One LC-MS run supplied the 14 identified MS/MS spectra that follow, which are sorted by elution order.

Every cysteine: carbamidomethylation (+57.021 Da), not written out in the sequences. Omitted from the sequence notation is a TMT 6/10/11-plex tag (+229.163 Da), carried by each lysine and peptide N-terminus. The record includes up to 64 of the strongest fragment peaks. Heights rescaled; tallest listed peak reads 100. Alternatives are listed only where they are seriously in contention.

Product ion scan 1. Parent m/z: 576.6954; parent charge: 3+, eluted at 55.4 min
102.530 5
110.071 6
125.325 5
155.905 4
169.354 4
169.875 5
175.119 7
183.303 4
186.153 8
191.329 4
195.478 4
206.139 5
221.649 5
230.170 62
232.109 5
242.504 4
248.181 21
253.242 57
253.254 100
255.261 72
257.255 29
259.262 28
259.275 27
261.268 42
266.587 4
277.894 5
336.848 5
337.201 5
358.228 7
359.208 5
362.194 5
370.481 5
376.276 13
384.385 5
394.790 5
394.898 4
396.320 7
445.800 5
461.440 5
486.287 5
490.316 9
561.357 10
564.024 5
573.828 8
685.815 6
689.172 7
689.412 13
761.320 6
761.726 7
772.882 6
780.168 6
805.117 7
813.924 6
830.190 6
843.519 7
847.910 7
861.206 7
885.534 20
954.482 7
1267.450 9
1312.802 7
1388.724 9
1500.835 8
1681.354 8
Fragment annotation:
mz,ion
376.276,y1
490.316,y2
561.357,y3
689.412,y4
885.534,y6
358.228,b1
486.287,b2
230.170,cleaved tag
Best match: QQKPVQANK
Conf.: 90%

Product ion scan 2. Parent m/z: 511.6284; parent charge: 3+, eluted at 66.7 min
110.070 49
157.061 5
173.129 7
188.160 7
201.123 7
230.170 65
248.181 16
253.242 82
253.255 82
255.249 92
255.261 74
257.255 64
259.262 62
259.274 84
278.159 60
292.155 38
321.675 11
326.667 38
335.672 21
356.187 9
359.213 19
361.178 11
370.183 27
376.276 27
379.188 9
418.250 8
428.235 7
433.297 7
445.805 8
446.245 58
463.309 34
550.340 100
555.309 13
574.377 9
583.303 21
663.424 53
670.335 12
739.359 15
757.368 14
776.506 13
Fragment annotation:
mz,ion
376.276,y1
463.309,y2
550.340,y3
663.424,y4
776.506,y5
359.213,b1
446.245,b2
583.303,b3
292.155,b3^2
670.335,b4
335.672,b4^2
757.368,b5
379.188,b5^2
428.235,b2-18
326.667,b4-18^2
739.359,b5-18
370.183,b5-18^2
418.250,a2
555.309,a3
173.129,internal SL-28
201.123,internal SL
110.070,imm H
230.170,cleaved tag
Best match: ESHSSLLSSK
Conf.: 99%

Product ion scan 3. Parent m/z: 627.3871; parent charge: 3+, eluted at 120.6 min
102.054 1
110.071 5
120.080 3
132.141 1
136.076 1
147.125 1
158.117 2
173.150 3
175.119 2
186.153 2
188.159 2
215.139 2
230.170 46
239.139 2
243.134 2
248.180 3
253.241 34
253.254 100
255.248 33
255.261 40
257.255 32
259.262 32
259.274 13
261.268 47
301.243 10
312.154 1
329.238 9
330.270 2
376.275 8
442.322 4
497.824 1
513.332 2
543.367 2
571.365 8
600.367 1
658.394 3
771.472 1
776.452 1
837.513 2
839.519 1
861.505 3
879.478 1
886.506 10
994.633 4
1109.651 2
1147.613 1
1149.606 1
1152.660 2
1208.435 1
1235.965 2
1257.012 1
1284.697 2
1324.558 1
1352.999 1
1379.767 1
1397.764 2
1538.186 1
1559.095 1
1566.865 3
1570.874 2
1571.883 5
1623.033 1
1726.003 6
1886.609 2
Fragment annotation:
mz,ion
376.275,y1
994.633,y4
497.824,y4^2
1109.651,y5
776.452,y9^2
329.238,b1
442.322,b2
571.365,b3
658.394,b4
771.472,b5
886.506,b6
1147.613,b8
301.243,a1
543.367,a3
102.054,imm E
120.080,imm F
230.170,cleaved tag
Best match: VLESIDFNKK
Conf.: 90%

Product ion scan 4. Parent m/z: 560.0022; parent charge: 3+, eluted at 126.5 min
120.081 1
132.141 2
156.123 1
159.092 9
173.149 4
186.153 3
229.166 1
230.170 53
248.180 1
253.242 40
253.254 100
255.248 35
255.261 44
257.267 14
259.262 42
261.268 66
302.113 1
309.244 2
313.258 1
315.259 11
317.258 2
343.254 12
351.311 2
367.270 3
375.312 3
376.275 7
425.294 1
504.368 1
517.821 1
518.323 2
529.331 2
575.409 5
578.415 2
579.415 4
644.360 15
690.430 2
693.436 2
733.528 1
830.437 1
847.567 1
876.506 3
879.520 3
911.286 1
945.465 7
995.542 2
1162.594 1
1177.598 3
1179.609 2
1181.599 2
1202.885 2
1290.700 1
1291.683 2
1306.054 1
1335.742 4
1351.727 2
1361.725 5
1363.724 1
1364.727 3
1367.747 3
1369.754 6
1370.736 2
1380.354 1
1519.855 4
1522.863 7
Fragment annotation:
mz,ion
376.275,y1
733.528,y2
367.270,y2^2
517.821,y4^2
1335.742,y6
343.254,b1
529.331,b2
644.360,b3
830.437,b4
945.465,b5
315.259,a1
159.092,imm W
230.170,cleaved tag
Best match: LWDWDKK
Conf.: 90%

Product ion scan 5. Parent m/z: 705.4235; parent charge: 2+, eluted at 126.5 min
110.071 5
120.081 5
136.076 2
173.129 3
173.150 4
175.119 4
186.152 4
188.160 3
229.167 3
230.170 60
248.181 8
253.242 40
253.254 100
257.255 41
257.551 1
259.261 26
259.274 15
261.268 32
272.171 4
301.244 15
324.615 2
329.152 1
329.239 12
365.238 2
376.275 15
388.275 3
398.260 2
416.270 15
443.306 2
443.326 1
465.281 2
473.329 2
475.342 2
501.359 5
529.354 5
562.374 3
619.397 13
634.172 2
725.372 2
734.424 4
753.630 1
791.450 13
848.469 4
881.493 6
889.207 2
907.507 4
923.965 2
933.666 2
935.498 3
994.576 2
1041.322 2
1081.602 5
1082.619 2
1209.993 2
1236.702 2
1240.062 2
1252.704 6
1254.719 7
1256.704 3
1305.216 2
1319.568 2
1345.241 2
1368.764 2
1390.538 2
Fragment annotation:
mz,ion
376.275,y1
475.342,y2
562.374,y3
619.397,y4
734.424,y5
881.493,y6
994.576,y7
1081.602,y8
329.239,b1
416.270,b2
529.354,b3
791.450,b5
848.469,b6
935.498,b7
398.260,b2-18
301.244,a1
388.275,a2
501.359,a3
907.507,a7
120.081,imm F
230.170,cleaved tag
Best match: VSLFDGSVK
Conf.: 99%

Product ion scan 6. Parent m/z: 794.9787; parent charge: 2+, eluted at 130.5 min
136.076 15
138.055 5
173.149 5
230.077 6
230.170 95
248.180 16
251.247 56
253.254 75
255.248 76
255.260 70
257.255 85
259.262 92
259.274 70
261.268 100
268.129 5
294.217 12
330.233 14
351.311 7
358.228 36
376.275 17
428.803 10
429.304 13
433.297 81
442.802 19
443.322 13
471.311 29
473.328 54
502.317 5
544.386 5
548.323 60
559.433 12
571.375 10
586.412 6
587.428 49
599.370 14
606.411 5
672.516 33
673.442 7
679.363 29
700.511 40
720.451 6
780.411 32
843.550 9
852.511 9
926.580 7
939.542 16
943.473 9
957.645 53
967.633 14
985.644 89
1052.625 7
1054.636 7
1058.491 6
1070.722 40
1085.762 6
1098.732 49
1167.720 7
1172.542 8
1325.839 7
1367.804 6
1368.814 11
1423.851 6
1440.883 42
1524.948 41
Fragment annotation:
mz,ion
376.275,y1
473.328,y2
586.412,y3
673.442,y4
843.550,y6
358.228,b1
471.311,b2
599.370,b3
926.580,y7-64
1167.720,y9-64
852.511,b6-64
939.542,b7-64
1052.625,b8-64
330.233,a1
443.322,a2
571.375,a3
230.170,cleaved tag
Best match: QIQM(+15.99)GLSLPK
Conf.: 90%

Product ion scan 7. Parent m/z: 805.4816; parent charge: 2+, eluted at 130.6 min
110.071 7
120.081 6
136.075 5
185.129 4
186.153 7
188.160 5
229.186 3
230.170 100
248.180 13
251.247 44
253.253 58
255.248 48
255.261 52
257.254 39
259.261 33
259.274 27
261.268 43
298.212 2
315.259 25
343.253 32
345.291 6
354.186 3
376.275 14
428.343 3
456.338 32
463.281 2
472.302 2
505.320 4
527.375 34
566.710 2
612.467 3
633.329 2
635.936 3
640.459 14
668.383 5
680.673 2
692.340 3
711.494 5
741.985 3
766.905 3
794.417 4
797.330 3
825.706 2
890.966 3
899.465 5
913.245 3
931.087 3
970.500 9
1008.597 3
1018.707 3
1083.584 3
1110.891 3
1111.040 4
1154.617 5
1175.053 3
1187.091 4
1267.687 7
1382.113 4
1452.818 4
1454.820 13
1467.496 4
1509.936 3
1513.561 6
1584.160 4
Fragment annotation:
mz,ion
376.275,y1
505.320,y2
668.383,y3
899.465,y6
970.500,y7
1083.584,y8
1154.617,y9
343.253,b1
456.338,b2
527.375,b3
640.459,b4
711.494,b5
794.417,y5-18
315.259,a1
428.343,a2
612.467,a4
298.212,internal LAI
136.075,imm Y
230.170,cleaved tag
Best match: ILAIASGSYEK
Conf.: 99%

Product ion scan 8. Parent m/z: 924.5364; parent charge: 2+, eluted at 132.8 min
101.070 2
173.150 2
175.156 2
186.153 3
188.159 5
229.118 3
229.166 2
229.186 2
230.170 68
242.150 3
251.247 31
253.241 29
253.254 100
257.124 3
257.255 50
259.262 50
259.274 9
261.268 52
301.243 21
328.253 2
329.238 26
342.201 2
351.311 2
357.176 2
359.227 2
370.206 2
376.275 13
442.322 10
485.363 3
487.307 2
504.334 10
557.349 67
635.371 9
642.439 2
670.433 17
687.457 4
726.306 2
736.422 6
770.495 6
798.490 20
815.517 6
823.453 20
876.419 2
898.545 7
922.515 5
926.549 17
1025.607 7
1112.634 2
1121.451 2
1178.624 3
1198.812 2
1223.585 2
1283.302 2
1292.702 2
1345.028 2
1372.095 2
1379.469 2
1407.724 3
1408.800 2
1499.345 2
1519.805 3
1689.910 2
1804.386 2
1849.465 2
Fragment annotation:
mz,ion
376.275,y1
504.334,y2
635.371,y3
736.422,y4
823.453,y5
922.515,y6
329.238,b1
442.322,b2
557.349,b3
670.433,b4
798.490,b5
926.549,b6
487.307,y2-17
301.243,a1
642.439,a4
770.495,a5
342.201,internal LDL
357.176,internal DLQ
370.206,internal LQQ
101.070,imm Q
230.170,cleaved tag
Best match: VLDLQQVSTMQK
Conf.: 99%

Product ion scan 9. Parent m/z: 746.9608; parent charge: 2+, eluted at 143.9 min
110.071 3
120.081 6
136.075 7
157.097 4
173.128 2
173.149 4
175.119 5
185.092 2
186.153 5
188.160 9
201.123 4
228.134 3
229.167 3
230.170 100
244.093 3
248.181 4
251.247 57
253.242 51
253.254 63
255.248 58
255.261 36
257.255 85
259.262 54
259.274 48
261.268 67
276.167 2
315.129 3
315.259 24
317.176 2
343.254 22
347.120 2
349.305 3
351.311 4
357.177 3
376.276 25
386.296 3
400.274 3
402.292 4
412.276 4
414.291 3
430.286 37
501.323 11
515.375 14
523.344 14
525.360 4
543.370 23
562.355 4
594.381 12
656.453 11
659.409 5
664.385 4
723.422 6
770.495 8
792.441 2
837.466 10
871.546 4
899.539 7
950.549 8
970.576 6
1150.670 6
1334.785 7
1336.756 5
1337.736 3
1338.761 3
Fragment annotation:
mz,ion
376.276,y1
523.344,y2
594.381,y3
723.422,y4
837.466,y5
950.549,y6
1150.670,y8
343.254,b1
430.286,b2
543.370,b3
656.453,b4
770.495,b5
899.539,b6
970.576,b7
412.276,b2-18
525.360,b3-18
315.259,a1
402.292,a2
515.375,a3
871.546,a6
315.129,internal NEA
357.177,internal INE
120.081,imm F
230.170,cleaved tag
Best match: ISIINEAFK
Conf.: 99%

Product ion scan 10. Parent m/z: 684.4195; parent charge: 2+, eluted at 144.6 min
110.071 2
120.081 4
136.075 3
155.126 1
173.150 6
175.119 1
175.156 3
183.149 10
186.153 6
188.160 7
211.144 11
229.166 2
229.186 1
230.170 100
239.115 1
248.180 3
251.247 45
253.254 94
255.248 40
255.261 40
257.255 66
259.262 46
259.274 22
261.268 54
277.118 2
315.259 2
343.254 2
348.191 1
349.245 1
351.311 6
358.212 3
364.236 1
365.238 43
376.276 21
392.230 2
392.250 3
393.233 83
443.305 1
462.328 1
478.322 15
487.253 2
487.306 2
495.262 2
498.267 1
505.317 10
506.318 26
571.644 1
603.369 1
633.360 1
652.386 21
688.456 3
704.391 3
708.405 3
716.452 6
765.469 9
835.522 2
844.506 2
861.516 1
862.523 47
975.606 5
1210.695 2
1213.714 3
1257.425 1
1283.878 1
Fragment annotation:
mz,ion
376.276,y1
505.317,y2
652.386,y3
765.469,y4
862.523,y5
975.606,y6
393.233,b1
506.318,b2
603.369,b3
716.452,b4
487.306,y2-18
844.506,y5-18
365.238,a1
478.322,a2
688.456,a4
358.212,internal PLF
487.253,internal PLFE
120.081,imm F
136.075,imm Y
230.170,cleaved tag
Best match: YIPLFEK
Conf.: 99%

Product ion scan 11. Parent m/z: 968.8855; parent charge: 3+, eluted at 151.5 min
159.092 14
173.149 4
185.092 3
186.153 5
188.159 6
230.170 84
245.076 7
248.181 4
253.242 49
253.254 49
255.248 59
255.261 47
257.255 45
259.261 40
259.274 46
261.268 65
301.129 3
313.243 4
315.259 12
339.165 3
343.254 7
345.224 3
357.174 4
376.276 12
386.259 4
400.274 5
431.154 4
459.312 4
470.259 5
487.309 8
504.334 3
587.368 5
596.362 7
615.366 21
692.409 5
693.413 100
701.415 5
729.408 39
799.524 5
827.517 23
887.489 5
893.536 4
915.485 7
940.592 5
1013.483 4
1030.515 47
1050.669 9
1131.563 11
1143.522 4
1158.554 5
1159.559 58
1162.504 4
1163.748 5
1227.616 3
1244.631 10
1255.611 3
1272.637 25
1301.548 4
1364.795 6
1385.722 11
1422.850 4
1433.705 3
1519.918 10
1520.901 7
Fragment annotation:
mz,ion
376.276,y1
596.362,y3
693.413,y4
1050.669,y5
1163.748,y6
1519.918,y10
343.254,b1
400.274,b2
487.309,b3
615.366,b4
729.408,b5
915.485,b6
1030.515,b7
1159.559,b8
1272.637,b9
1385.722,b10
1013.483,b7-17
1255.611,b9-17
315.259,a1
459.312,a3
587.368,a4
701.415,a5
887.489,a6
1131.563,a8
357.174,internal PSTA
431.154,internal WDE
470.259,internal PSTAL
827.517,internal PSTALK
159.092,imm W
230.170,cleaved tag
Best match: LGSQNWDEILPSTALKPGYK
Conf.: 99%

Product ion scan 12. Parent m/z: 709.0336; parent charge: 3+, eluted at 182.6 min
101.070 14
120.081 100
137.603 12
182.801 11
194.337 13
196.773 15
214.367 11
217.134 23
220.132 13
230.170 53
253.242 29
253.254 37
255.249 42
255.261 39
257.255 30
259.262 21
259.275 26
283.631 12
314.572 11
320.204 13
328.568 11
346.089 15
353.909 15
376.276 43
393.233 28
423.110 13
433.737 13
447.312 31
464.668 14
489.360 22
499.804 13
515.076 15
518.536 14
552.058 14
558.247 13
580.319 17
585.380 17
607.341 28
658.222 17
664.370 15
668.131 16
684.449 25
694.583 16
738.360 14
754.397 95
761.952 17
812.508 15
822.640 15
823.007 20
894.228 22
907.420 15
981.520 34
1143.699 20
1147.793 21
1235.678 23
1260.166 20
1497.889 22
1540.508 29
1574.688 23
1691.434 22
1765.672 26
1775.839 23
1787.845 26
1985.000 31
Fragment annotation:
mz,ion
376.276,y1
447.312,y2
607.341,y3
393.233,b1
754.397,b4
981.520,b6
120.081,imm F
230.170,cleaved tag
Best match: YFVDLNFFDGACAK
Conf.: 90%

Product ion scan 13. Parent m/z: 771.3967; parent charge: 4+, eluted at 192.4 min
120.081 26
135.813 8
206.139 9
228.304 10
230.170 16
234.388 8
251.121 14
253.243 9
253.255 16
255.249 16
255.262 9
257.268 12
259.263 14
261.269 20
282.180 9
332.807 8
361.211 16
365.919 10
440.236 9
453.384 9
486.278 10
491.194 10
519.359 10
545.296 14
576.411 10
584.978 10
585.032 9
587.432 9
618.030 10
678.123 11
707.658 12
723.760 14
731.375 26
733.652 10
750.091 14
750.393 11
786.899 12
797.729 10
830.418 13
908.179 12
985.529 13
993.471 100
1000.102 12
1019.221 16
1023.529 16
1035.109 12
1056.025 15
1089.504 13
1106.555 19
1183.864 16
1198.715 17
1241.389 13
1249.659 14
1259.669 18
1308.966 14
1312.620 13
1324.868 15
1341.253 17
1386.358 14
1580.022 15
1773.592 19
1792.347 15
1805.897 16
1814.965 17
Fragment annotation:
mz,ion
1259.669,y9
786.899,y12^2
830.418,y13^2
361.211,b1
545.296,b3
731.375,b4
993.471,b6
1106.555,b7
120.081,imm F
230.170,cleaved tag
Best match: MPSWFDIFGLSPESPSDEEGIKR
Conf.: 90%

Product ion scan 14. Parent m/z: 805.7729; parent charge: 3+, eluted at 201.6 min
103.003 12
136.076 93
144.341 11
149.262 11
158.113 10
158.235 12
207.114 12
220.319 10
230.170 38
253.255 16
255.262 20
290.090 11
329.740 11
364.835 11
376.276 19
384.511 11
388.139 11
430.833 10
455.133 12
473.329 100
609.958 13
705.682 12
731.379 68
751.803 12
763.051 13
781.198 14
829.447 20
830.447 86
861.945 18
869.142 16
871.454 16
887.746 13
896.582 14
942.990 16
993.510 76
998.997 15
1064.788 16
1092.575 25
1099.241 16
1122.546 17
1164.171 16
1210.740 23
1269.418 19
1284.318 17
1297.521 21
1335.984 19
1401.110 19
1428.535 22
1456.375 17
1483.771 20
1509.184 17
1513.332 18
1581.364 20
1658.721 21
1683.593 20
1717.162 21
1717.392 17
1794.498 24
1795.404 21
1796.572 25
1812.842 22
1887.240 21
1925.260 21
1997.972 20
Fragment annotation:
mz,ion
376.276,y1
473.329,y2
731.379,b5
830.447,b6
993.510,b7
1092.575,b8
136.076,imm Y
230.170,cleaved tag
Best match: EIGSDVYVYAIMVSWPK
Conf.: 90%

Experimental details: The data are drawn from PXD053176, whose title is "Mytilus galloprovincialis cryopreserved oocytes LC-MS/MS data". Sample from Mytilus galloprovincialis. Conditions of this sample: material: oocytes; multiplexed conditions: seawater control, DMSO 1.5 M, ethylene glycol 1.5 M, each cryoprotectant with flash freezing or monitored slow freezing; fraction: 7. For digestion, trypsin was used. The mass spectrometer was LTQ Orbitrap Elite.